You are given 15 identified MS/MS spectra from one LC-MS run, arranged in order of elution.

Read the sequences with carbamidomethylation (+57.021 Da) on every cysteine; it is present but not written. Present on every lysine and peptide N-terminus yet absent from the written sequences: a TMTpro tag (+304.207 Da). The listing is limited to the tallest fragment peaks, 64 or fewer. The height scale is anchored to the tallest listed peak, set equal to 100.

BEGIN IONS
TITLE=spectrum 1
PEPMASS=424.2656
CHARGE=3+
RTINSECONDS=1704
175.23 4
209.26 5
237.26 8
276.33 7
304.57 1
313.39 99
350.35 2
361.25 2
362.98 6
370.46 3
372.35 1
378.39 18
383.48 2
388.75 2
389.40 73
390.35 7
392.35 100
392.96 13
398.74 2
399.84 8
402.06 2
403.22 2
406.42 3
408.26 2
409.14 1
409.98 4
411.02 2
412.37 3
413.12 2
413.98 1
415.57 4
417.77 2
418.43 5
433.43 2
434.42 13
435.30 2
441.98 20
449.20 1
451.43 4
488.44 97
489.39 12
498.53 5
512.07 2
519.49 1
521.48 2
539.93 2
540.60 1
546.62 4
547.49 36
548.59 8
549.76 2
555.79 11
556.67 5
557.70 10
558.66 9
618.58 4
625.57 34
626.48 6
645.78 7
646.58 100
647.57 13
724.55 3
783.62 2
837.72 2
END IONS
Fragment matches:
  175.23 y1
  276.33 y2
  389.40 y3
  488.44 y4
  625.57 y5
  313.39 y5^2+
  724.55 y6
  362.98 y6^2+
  837.72 y7
  434.42 b1
  547.49 b2
  646.58 b3
  783.62 b4
  392.35 b4^2+
  441.98 b5^2+
  498.53 b6^2+
  406.42 a1
  618.58 a3
  390.35 y3 iso1
  435.30 b1 iso1
  489.39 y4 iso1
  548.59 b2 iso1
  626.48 y5 iso1
  647.57 b3 iso1
Candidate sequences: {"ELVHVITR": "99%"}
Residues whose order the peaks leave open: none

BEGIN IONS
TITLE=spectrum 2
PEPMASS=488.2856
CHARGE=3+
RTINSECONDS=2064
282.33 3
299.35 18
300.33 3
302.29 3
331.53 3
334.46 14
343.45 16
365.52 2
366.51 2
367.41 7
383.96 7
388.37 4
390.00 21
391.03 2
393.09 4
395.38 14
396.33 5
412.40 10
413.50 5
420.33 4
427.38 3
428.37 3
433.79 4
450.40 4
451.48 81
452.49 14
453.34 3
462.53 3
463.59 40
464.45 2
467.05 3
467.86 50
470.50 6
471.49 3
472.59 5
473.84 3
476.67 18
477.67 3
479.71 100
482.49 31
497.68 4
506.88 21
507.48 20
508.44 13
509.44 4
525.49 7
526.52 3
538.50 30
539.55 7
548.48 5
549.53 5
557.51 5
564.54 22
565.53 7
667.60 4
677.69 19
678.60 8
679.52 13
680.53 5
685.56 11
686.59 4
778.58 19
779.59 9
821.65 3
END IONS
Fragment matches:
  451.48 y1
  538.50 y2
  685.56 y3
  343.45 y3^2+
  679.52 b4
  778.58 b5
  390.00 b5^2+
  463.59 b6^2+
  482.49 prec-18^3+
  452.49 y1 iso1
  539.55 y2 iso1
  680.53 b4 iso1
  686.59 y3 iso1
  779.59 b5 iso1
Candidate sequences: {"ESSAVFSK": "99%"}
Residues whose order the peaks leave open: E1-A4

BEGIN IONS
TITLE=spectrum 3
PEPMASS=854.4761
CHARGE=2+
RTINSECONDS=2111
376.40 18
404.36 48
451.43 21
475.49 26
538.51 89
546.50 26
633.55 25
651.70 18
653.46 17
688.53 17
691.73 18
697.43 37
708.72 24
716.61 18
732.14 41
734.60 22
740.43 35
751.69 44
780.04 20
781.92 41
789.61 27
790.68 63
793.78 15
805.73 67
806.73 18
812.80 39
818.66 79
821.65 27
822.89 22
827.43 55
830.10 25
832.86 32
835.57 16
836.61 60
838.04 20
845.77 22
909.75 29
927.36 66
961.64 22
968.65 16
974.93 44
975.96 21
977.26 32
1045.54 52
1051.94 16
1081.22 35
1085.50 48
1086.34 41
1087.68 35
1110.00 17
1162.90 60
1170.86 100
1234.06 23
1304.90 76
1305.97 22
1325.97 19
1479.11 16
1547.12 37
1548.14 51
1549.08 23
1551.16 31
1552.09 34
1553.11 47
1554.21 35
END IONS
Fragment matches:
  451.43 y1
  538.51 y2
  653.46 y3
  740.43 y4
  827.43 y5
  974.93 y6
  1162.90 y8
  1234.06 y9
  1304.90 y10
  404.36 b1
  475.49 b2
  546.50 b3
  633.55 b4
  734.60 b5
  968.65 b7
  1170.86 b9
  716.61 b5-18
  376.40 a1
  845.77 prec-18^2+
  975.96 y6 iso1
  1305.97 y10 iso1
Candidate sequences: {"VAASTFSSDSK": "99%"}
Residues whose order the peaks leave open: none

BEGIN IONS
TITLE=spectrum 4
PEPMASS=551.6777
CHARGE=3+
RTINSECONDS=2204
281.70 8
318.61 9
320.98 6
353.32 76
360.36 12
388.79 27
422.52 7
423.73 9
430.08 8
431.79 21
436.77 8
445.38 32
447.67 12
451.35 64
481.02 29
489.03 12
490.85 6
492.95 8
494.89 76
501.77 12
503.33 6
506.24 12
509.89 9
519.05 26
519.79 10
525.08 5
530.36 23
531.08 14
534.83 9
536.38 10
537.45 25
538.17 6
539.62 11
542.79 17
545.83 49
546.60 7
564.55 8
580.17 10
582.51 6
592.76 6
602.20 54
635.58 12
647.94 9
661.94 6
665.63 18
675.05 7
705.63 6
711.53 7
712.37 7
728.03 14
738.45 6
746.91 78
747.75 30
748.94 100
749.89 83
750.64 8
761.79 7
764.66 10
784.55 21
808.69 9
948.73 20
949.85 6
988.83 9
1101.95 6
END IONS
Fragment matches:
  451.35 y1
  665.63 y3
  764.66 y4
  948.73 y6
  705.63 b3
  353.32 b3^2+
  388.79 b4^2+
  445.38 b5^2+
  988.83 b6
  494.89 b6^2+
  602.20 b8^2+
  545.83 prec-18^3+
  949.85 y6 iso1
Candidate sequences: {"REDALVLTK": "90%"}
Residues whose order the peaks leave open: R1-D3, L7-T8

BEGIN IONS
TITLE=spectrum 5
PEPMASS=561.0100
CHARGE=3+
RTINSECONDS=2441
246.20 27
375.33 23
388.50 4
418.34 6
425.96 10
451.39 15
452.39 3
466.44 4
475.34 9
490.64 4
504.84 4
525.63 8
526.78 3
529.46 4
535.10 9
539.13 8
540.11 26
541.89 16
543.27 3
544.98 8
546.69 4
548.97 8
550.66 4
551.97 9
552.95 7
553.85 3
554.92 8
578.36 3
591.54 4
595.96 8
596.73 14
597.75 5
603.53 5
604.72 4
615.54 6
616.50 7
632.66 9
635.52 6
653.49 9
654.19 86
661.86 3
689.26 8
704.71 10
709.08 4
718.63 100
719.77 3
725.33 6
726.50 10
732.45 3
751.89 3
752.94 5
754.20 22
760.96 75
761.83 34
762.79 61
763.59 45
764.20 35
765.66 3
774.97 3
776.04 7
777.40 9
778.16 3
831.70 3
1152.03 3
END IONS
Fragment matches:
  246.20 y2
  375.33 y3
  732.45 y6
  632.66 y8^2+
  418.34 b1
  425.96 b2^2+
  475.34 b3^2+
  540.11 b4^2+
  596.73 b5^2+
  654.19 b6^2+
  718.63 b7^2+
  754.20 b8^2+
Candidate sequences: {"LKVELDEAR": "99%"}
Residues whose order the peaks leave open: none

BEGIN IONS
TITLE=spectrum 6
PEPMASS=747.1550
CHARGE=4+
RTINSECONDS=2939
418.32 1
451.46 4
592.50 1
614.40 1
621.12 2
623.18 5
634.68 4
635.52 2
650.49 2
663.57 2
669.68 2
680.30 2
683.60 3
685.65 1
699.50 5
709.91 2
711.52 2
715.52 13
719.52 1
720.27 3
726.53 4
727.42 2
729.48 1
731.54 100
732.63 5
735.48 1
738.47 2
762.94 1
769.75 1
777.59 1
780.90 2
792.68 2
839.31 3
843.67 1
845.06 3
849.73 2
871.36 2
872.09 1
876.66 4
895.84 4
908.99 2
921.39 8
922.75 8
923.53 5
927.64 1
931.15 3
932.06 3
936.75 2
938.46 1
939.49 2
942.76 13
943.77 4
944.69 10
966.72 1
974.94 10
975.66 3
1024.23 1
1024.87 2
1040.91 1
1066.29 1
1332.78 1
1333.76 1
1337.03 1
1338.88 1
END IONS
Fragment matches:
  839.31 y11^2+
  895.84 y12^2+
  931.15 y13^2+
  974.94 y14^2+
  921.39 b6-18
Candidate sequences: {"ASEAEM(+15.99)VSAIKPPREEFLNSR": "99%"}
Residues whose order the peaks leave open: A1-V7, K11-R21

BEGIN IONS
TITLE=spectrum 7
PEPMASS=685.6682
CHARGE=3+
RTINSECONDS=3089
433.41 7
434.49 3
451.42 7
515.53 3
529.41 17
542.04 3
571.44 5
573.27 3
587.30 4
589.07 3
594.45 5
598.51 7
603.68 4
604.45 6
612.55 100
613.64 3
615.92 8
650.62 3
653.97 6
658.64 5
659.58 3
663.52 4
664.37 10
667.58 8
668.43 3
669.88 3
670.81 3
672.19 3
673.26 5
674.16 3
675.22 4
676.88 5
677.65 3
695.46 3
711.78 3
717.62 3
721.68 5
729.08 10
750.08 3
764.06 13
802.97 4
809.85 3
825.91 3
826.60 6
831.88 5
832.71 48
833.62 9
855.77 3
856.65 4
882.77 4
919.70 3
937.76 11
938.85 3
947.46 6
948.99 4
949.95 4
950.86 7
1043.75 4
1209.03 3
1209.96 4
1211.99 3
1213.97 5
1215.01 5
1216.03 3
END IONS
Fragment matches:
  529.41 y4
  826.60 y6
  612.55 y9^2+
  604.45 b3
  717.62 b4
  832.71 b5
  1043.75 b7
  764.06 b10^2+
  833.62 b5 iso1
Candidate sequences: {"DALLDPNWHCPPCR": "90%"}
Residues whose order the peaks leave open: D1-L3, P6-N7, H9-C10, P11-R14

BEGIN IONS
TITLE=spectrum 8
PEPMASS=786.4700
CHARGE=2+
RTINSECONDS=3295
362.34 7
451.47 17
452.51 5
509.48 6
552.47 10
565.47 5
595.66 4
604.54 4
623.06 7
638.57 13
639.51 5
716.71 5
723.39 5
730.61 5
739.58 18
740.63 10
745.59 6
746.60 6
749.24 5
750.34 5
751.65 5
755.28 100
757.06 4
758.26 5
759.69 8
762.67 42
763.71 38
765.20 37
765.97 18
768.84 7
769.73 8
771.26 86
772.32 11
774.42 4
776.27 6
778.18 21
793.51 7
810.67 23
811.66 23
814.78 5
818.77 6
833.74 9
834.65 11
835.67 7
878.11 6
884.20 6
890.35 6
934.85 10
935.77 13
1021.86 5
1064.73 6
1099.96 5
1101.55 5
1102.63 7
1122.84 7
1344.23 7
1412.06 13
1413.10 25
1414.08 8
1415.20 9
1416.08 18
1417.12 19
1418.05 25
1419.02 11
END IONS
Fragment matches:
  451.47 y1
  552.47 y2
  762.67 y4
  833.74 y5
  934.85 y6
  362.34 b1
  509.48 b2
  638.57 b3
  739.58 b4
  810.67 b5
  745.59 y4-17
  452.51 y1 iso1
  639.51 b3 iso1
  740.63 b4 iso1
Candidate sequences: {"GFETAPLTK": "99%"}
Residues whose order the peaks leave open: P6-L7

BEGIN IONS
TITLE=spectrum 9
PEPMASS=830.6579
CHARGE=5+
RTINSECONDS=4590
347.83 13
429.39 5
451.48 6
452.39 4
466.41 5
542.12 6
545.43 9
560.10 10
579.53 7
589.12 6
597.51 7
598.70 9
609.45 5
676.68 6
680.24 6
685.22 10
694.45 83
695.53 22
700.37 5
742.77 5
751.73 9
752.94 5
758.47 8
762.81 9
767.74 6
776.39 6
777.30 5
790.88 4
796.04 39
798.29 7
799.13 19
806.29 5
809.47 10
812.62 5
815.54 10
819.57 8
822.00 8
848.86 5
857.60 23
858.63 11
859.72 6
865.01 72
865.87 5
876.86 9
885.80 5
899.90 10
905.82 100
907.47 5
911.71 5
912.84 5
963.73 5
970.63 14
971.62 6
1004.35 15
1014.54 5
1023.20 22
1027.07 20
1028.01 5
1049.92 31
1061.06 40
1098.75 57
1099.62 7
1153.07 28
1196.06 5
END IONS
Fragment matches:
  597.51 y5
  694.45 y6
  347.83 y6^2+
  857.60 y7
  429.39 y7^2+
  970.63 y8
  1027.07 y16^2+
  685.22 y16^3+
  545.43 b7^2+
  1049.92 b14^2+
  905.82 b17^3+
  1004.35 b20^3+
  1023.20 b21^3+
  1061.06 b22^3+
  1153.07 b24^3+
  695.53 y6 iso1
  858.63 y7 iso1
  971.62 y8 iso1
Candidate sequences: {"QPTEEEASSKEDSAPSKPVVGIIYPPPEVR": "90%"}
Residues whose order the peaks leave open: Q1-A7, S8-A14, P15-K17, P18-V20, P26-R30

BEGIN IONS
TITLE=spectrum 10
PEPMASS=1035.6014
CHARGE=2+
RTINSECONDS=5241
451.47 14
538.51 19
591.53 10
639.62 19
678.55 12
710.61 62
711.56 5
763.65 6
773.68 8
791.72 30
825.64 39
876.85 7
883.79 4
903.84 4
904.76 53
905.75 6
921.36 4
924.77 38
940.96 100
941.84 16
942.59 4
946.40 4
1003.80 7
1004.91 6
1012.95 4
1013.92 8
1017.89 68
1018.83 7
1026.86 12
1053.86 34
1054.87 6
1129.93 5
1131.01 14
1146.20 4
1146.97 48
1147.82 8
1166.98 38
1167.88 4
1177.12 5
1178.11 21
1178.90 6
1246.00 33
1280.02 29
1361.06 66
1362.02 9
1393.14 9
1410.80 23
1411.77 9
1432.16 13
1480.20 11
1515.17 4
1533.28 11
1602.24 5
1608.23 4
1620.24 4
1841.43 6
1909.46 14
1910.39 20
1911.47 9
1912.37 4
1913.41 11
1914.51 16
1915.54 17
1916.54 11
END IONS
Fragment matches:
  451.47 y1
  538.51 y2
  639.62 y3
  710.61 y4
  825.64 y5
  924.77 y6
  1053.86 y7
  1166.98 y8
  1280.02 y9
  1393.14 y10
  1480.20 y11
  1608.23 y12
  591.53 b3
  678.55 b4
  791.72 b5
  904.76 b6
  1017.89 b7
  1146.97 b8
  1246.00 b9
  1361.06 b10
  1432.16 b11
  1533.28 b12
  1620.24 b13
  773.68 b5-18
  1129.93 b8-17
  1515.17 b12-18
  1602.24 b13-18
  763.65 a5
  876.85 a6
  1026.86 prec-18^2+
  711.56 y4 iso1
  905.75 b6 iso1
  1018.83 b7 iso1
  1054.87 y7 iso1
  1147.82 b8 iso1
  1167.88 y8 iso1
  1362.02 b10 iso1
Candidate sequences: {"GTQSLLLEVDATSK": "99%"}
Residues whose order the peaks leave open: G1-T2

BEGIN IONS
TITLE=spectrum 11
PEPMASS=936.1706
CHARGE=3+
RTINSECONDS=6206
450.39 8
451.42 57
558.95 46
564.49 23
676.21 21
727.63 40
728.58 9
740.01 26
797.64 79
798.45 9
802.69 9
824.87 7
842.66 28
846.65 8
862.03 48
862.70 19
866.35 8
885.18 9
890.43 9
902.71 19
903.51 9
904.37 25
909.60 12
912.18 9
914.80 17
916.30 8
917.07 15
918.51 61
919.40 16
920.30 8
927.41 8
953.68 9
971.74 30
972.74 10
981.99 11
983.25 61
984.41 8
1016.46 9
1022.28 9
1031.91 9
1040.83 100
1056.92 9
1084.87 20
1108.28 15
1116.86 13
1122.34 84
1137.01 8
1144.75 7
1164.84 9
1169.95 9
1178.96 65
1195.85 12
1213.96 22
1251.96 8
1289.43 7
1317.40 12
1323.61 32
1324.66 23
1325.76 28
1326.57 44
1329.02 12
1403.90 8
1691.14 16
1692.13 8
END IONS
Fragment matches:
  451.42 y1
  564.49 y2
  727.63 y3
  842.66 y4
  971.74 y5
  1084.87 y6
  1213.96 y7
  1329.02 y8
  802.69 y10^2+
  1691.14 y11
  1116.86 b4
  558.95 b4^2+
  676.21 b6^2+
  740.01 b7^2+
  797.64 b8^2+
  862.03 b9^2+
  918.51 b10^2+
  983.25 b11^2+
  1040.83 b12^2+
  1122.34 b13^2+
  1178.96 b14^2+
  824.87 y4-18
  953.68 y5-18
  909.60 b10-18^2+
  1031.91 b12-18^2+
  1169.95 b14-18^2+
  728.58 y3 iso1
  972.74 y5 iso1
  1692.13 y11 iso1
Candidate sequences: {"KTYDSFQDELEDYIK": "99%"}
Residues whose order the peaks leave open: K1-D4

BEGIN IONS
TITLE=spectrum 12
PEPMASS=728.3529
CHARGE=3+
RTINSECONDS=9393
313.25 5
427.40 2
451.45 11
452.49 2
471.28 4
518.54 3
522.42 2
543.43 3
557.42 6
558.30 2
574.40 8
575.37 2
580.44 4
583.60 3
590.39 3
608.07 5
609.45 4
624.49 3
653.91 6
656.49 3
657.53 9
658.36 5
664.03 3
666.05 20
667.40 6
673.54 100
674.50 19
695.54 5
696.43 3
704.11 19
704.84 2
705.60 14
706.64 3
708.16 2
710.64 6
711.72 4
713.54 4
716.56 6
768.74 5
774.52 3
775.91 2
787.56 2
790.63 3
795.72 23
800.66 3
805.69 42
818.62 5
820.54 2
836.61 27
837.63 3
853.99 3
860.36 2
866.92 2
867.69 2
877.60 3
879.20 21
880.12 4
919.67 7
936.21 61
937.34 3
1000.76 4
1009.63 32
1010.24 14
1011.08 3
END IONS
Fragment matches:
  313.25 y2
  427.40 y3
  574.40 y4
  877.60 y6
  590.39 b3
  705.60 b4
  836.61 b5
  805.69 b11^2+
  879.20 b12^2+
  936.21 b13^2+
  1009.63 b14^2+
  575.37 y4 iso1
  706.64 b4 iso1
  837.63 b5 iso1
Candidate sequences: {"ATLDMPDEEFRFNFF": "99%"}
Residues whose order the peaks leave open: A1-L3, P6-E9, F10-R11

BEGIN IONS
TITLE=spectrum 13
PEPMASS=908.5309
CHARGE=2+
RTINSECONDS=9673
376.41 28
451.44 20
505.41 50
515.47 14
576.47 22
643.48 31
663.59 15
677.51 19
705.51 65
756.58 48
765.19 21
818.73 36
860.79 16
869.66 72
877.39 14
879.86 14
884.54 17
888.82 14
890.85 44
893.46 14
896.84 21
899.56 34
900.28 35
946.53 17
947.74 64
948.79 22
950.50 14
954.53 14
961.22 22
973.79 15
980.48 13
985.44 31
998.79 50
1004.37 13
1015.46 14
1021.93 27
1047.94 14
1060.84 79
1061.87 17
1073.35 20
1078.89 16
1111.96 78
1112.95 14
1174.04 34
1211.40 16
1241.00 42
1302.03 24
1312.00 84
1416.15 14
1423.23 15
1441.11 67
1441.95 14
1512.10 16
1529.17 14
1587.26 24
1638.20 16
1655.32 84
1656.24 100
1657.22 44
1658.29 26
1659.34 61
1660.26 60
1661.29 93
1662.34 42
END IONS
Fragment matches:
  515.47 y4
  643.48 y5
  756.58 y6
  869.66 y7
  998.79 y8
  1111.96 y9
  1241.00 y10
  1312.00 y11
  1441.11 y12
  376.41 b1
  505.41 b2
  576.47 b3
  705.51 b4
  818.73 b5
  947.74 b6
  1060.84 b7
  1174.04 b8
  1302.03 b9
  1416.15 b10
  1529.17 b11
  1512.10 b11-17
  677.51 a4
  899.56 prec-18^2+
  948.79 b6 iso1
  1061.87 b7 iso1
  1112.95 y9 iso1
  1441.95 y12 iso1
Candidate sequences: {"AEAEIELLQNLLR": "99%"}
Residues whose order the peaks leave open: L12-R13

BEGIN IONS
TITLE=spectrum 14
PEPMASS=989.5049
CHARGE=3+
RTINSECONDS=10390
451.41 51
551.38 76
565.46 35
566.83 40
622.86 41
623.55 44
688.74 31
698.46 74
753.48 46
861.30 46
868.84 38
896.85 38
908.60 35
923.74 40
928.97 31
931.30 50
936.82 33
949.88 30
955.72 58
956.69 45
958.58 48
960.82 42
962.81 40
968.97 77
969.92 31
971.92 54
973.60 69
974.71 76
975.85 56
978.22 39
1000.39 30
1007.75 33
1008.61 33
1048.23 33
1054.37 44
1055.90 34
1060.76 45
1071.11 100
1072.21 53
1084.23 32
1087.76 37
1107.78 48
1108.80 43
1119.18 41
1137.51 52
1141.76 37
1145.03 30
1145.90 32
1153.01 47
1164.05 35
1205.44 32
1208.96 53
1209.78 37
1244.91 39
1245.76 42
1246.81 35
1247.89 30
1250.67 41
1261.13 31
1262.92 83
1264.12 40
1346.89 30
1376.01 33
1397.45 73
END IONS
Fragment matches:
  551.38 y4
  698.46 y5
  974.71 y7
  1262.92 b9
  1376.01 b10
  861.30 b13^2+
  1208.96 b19^2+
  975.85 y7 iso1
Candidate sequences: {"AEITELSTILEESGSQFEFTQFR": "90%"}
Residues whose order the peaks leave open: A1-I9, E11-S13, G14-Q16, F17-E18, T20-R23

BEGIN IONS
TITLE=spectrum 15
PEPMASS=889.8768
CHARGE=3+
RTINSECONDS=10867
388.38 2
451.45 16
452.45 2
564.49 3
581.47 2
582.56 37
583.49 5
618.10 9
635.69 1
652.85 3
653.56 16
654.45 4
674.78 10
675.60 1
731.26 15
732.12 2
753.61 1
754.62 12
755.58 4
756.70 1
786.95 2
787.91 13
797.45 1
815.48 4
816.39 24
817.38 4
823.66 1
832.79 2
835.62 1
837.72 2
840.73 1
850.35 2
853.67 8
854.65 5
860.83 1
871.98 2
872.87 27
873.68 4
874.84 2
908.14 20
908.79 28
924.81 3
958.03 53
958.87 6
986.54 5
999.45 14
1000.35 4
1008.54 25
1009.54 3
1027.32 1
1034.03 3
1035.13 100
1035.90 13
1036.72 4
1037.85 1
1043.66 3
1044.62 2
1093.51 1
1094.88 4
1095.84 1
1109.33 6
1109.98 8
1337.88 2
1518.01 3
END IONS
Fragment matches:
  451.45 y1
  582.56 y2
  653.56 y3
  754.62 y4
  853.67 y5
  924.81 y6
  1094.88 y8
  618.10 b10^2+
  674.78 b11^2+
  731.26 b12^2+
  787.91 b13^2+
  816.39 b14^2+
  872.87 b15^2+
  908.14 b16^2+
  958.03 b17^2+
  1008.54 b18^2+
  1109.33 b20^2+
  564.49 y2-18
  999.45 b18-18^2+
  1035.13 b19-18^2+
  452.45 y1 iso1
  583.49 y2 iso1
  654.45 y3 iso1
  755.58 y4 iso1
  854.65 y5 iso1
  1095.84 y8 iso1
Candidate sequences: {"IAAQGFTVAAILLGLAVTAMK": "90%"}
Residues whose order the peaks leave open: I1-A10

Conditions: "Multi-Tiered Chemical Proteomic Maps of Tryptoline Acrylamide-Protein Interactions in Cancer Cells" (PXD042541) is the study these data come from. Biological source: Homo sapiens. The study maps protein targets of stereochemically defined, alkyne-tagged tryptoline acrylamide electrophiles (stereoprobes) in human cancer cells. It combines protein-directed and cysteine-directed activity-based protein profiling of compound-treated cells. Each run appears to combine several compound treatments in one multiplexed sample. Protease for the digest: trypsin. MS2 fragmentation method: CID. Low-resolution MS/MS; allow 0.5 m/z on fragment masses.